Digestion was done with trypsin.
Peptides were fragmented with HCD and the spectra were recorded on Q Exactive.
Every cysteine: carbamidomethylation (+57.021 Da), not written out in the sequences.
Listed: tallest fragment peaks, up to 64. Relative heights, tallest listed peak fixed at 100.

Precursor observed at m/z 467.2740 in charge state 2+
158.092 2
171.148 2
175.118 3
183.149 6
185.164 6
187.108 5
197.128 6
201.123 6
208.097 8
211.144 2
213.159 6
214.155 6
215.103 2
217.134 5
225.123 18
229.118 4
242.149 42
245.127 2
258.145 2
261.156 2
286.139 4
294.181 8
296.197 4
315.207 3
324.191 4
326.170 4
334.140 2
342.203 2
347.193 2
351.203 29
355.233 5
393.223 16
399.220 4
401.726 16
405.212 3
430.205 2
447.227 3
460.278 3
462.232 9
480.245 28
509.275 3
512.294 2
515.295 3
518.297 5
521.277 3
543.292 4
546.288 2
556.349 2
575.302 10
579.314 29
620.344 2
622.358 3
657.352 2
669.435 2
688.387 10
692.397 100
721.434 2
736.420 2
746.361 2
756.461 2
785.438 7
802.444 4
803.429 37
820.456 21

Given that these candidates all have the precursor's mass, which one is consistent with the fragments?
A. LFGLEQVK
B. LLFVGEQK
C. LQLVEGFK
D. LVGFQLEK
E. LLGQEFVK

C, namely LQLVEGFK.

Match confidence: confident, 99%
Explained peaks: 185.164 is int LV-CO, 201.123 is int VE-CO, 213.159 is int LV, 214.155 is a2, 225.123 is b2-NH3, 229.118 is int VE, 242.149 is b2, 286.139 is int VEG, 294.181 is y2, 324.191 is int LVE-H2O, 334.140 is int EGF, 342.203 is int LVE, 351.203 is y3, 355.233 is b3, 399.220 is int LVEG, 401.726 is y7-H2O²⁺, 462.232 is y4-H2O, 480.245 is y4, 579.314 is y5, 622.358 is b6-H2O, 692.397 is y6, 802.444 is y7-H2O, 803.429 is y7-NH3, 820.456 is y7